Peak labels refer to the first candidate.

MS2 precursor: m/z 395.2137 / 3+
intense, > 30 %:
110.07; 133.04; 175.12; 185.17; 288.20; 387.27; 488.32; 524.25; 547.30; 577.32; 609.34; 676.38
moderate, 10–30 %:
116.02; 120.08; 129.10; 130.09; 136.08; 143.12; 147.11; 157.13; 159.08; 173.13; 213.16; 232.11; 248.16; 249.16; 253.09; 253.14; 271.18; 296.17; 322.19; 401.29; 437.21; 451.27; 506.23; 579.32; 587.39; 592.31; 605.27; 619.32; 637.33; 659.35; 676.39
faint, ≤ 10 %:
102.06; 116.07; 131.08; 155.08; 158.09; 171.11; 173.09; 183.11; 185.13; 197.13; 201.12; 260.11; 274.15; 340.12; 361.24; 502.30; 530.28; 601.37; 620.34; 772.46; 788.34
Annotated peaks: y1 +R = 175.12; y2 +I = 288.20; y3 +V = 387.27; y4 +C[+57.0215] = 547.30; y4(2+) = 274.15; b2 +AL = 185.13; b3 +H = 322.19; b4 +D = 437.21; b5 +S = 524.25; b6 +L = 637.33; y1-NH3 = 158.09; y2-NH3 = 271.18; y4-NH3 = 530.28; b5-H2O = 506.23; b6-H2O = 619.32; a2 = 157.13; a6 = 609.34; internal-HDS = 340.12; imm. H = 110.07; imm. C(cam) = 133.04
Candidate: ALHDSLC[+57.0215]VIR (0.99)
PTMs: carbamidomethylation on C7
Elemental formula: C50H86N16O15S
Cleavages seen: 8 of 9
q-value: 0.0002
Source protein: T-complex protein 1 subunit delta (Tb10.70.7050, Q38CD4)
Precursor neutral mass: 1182.619 Da

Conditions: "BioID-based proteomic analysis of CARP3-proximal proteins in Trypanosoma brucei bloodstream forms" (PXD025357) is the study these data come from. Sample: Trypanosoma brucei. Proteolytic enzyme: trypsin. Spectra from Q Exactive. Fragments with a clear isotope pattern were recalculated as singly charged ions.